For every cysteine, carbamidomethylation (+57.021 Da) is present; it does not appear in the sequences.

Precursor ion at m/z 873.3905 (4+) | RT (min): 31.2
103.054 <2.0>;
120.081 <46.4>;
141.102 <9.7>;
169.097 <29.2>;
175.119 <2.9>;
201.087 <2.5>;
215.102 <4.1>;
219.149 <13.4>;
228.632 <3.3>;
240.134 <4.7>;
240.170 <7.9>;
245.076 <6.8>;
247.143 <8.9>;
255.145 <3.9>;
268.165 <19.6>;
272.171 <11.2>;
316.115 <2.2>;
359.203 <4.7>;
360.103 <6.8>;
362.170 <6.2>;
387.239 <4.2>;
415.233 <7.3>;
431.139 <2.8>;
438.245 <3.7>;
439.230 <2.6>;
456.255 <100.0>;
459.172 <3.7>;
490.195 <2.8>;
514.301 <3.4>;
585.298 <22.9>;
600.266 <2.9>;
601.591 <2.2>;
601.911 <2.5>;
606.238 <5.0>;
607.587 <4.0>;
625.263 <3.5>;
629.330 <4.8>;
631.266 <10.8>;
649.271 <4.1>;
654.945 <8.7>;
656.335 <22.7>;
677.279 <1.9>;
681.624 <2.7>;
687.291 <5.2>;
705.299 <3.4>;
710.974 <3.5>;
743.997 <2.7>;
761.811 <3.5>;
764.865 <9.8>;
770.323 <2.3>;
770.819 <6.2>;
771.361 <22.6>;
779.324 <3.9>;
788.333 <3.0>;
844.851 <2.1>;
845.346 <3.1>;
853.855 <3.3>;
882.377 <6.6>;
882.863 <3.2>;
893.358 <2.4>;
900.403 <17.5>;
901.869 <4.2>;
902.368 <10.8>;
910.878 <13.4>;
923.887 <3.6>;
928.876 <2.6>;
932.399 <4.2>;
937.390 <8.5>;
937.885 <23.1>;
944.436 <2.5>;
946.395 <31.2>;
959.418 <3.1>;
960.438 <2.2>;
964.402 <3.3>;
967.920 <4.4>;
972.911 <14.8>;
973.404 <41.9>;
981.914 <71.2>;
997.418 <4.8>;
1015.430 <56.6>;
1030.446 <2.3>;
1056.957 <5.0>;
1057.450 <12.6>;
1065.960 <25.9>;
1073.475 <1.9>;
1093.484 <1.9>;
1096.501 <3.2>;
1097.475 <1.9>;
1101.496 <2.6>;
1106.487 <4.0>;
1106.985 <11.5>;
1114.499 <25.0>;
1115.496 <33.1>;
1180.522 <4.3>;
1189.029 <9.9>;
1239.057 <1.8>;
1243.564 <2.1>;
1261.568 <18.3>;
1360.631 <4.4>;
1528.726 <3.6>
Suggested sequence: QGTGYMVGHHTMSSTMGGAAPAVFVDEDAEPSPR
Match probability: 99%
Modifications: none | Calculated monoisotopic mass: 3489.5388 Da | Precursor mass error: -1.7 ppm | Share of listed intensity explained: 90% | Bond coverage: 18 of 33 | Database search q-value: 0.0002 | Protein: Multi-pass transmembrane protein (BN1205_070580, B9PQM0) | Taxon: Toxoplasma gondii | Neutral mass: 3489.533 Da | Residues whose order the peaks leave open: Q1-T15
Identified fragments:
175.12	y1
272.17	y2
359.20	y3
456.26	y4
228.63	y4^2
585.30	y5
656.34	y6
771.36	y7
900.40	y8
1015.43	y9
1114.50	y10
1261.57	y11
1360.63	y12
1528.73	y14
764.87	y14^2
788.33	b15^2
853.86	b16^2
910.88	b18^2
607.59	b18^3
946.40	b19^2
631.27	b19^3
981.91	b20^2
654.95	b20^3
1030.45	b21^2
687.29	b21^3
1065.96	b22^2
710.97	b22^3
1115.50	b23^2
744.00	b23^3
1189.03	b24^2
255.15	y2-NH3
438.25	y4-H2O
439.23	y4-NH3
997.42	y9-H2O
1097.48	y10-NH3
1243.56	y11-H2O
490.20	b5-NH3
779.32	b15-H2O^2
844.85	b16-H2O^2
845.35	b16-NH3^2
901.87	b18-H2O^2
902.37	b18-NH3^2
937.39	b19-H2O^2
937.89	b19-NH3^2
972.91	b20-H2O^2
973.40	b20-NH3^2
1056.96	b22-H2O^2
1057.45	b22-NH3^2
1106.49	b23-H2O^2
1106.99	b23-NH3^2
1180.52	b24-NH3^2
141.10	internal AP-CO
169.10	internal AP
201.09	internal AE
215.10	internal VD
219.15	internal VF-CO
240.13	internal AAP
245.08	internal DE
247.14	internal VF
268.17	internal PAV
316.12	internal EDA
360.10	internal DED
362.17	internal FVD
415.23	internal PAVF
431.14	internal DEDA
459.17	internal VDED
514.30	internal PAVFV
629.33	internal PAVFVD
120.08	Imm-F

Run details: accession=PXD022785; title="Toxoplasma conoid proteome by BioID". In terms of species, the sample is from Toxoplasma gondii RH. Sample conditions: strain: RH Δku80 TATi; material: tachyzoites; treatment: biotin; dose: 150 µM; time: 24 h; medium: ED1 medium in human foreskin fibroblasts; extract: streptavidin pulldown. The proteins had been digested by trypsin. Instrument | Q Exactive.